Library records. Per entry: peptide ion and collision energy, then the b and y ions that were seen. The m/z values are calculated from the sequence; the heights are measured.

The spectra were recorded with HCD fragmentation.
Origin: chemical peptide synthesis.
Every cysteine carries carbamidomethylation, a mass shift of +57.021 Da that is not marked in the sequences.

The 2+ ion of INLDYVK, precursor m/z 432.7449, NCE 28
147.113 183 y1+
228.134 330 b2+
246.181 85 y2+
409.245 180 y3+
524.271 201 y4+
637.356 609 y5+
751.398 999 y6+

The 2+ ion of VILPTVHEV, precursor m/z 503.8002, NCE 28
118.086 5 y1+
213.160 891 b2+
247.129 5 y2+
326.244 91 b3+
341.182 318 y6++
384.188 236 y3+
397.724 204 y7++
445.261 2 b8++
483.256 52 y4+
584.304 79 y5+
681.357 999 y6+
794.441 560 y7+
907.525 36 y8+

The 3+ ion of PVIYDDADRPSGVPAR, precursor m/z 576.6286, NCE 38
175.119 559 y1+
197.128 770 b2+
310.213 80 b3+
343.209 162 y3+
420.246 559 y8++
442.277 28 y4+
513.278 525 y10++
570.791 452 y11++
586.331 49 y6+
628.305 247 y12++
683.383 428 y7+
709.837 651 y13++
766.379 999 y14++
815.913 354 y15++

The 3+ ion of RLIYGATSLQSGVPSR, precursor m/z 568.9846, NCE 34
175.119 365 y1+
180.106 101 y3++
262.151 23 y2+
302.184 26 b5++
337.703 59 b6++
359.204 532 y3+
383.277 72 b3+
388.227 50 b7++
458.272 101 y4+
515.294 645 y5+
546.340 75 b4+
580.307 19 y12++
602.326 999 y6+
603.361 359 b5+
674.398 296 b6+
730.384 713 y7+
775.446 241 b7+
843.468 64 y8+
862.478 443 b8+
975.562 204 b9+
1031.548 16 y10+
1103.621 33 b10+
1247.674 30 b12+

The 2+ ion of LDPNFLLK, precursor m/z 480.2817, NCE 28
147.113 33 y1+
229.118 311 b2+
260.197 20 y2+
326.171 1 b3+
366.226 999 y6++
373.281 18 y3+
423.740 25 y7++
520.349 36 y4+
587.282 8 b5+
634.392 48 y5+
700.366 9 b6+
731.445 677 y6+
813.451 2 b7+
846.472 76 y7+

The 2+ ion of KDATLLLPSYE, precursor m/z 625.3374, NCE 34
148.060 999 y1+
244.129 57 b2+
311.124 552 y2+
315.166 38 b3+
398.156 83 y3+
416.214 34 b4+
495.209 721 y4+
529.298 125 b5+
608.293 133 y5+
642.382 336 b6+
755.466 666 b7+
939.551 160 b9+

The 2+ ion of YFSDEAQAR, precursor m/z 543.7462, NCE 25
175.119 18 y1+
246.156 26 y2+
311.139 271 b2+
374.215 39 y3+
388.680 14 y7++
398.171 46 b3+
445.252 83 y4+
462.215 55 y8++
513.198 17 b4+
574.294 75 y5+
642.241 14 b5+
689.321 114 y6+
713.278 3 b6+
776.353 999 y7+
841.336 3 b7+
923.422 111 y8+

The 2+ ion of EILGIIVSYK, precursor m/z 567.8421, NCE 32
147.113 101 y1+
243.134 499 b2+
305.184 6 y5++
310.176 159 y2+
356.218 29 b3+
361.726 24 y6++
397.208 548 y3+
413.239 56 b4+
446.779 36 y8++
496.277 433 y4+
526.324 18 b5+
609.361 797 y5+
639.408 5 b6+
722.445 191 y6+
779.466 999 y7+
892.550 706 y8+
1005.634 10 y9+

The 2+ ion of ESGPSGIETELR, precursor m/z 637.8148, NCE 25
175.119 99 y1+
217.082 55 b2+
274.103 30 b3+
288.203 149 y2+
371.156 9 b4+
417.246 103 y3+
452.740 8 y8++
458.188 29 b5+
501.267 710 y9++
515.210 30 b6+
518.293 323 y4+
529.777 852 y10++
573.293 130 y11++
628.294 69 b7+
647.336 999 y5+
757.336 20 b8+
760.420 257 y6+
817.441 586 y7+
858.384 6 b9+
904.473 191 y8+
987.427 13 b10+
1001.526 102 y9+
1058.548 122 y10+
1100.511 5 b11+
1145.580 9 y11+

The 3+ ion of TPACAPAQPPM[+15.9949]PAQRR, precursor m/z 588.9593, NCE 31
175.119 99 y1+
199.108 253 b2+
270.145 166 b3+
314.188 21 y5++
430.175 119 b4+
484.758 136 y8++
501.213 100 b5+
548.788 42 y9++
584.306 65 y10++
627.369 47 y5+
632.833 999 y11++
668.351 493 y12++
748.366 611 y13++
783.885 568 y14++
797.361 24 b8+
832.411 61 y15++

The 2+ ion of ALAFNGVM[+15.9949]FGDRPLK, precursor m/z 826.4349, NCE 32
147.113 149 y1+
185.128 999 b2+
256.166 938 b3+
357.250 198 y3+
403.234 86 b4+
490.255 46 y8++
513.351 465 y4+
517.277 58 b5+
539.789 56 y9++
568.300 128 y10++
574.298 40 b6+
625.322 216 y11++
673.367 40 b7+
685.399 410 y6+
698.856 346 y12++
734.374 385 y13++
790.916 38 y14++
832.468 478 y7+
979.503 613 y8+
1078.571 143 y9+
1135.593 457 y10+
1249.636 467 y11+
1295.620 133 b12+
1396.704 178 y12+
1467.741 121 y13+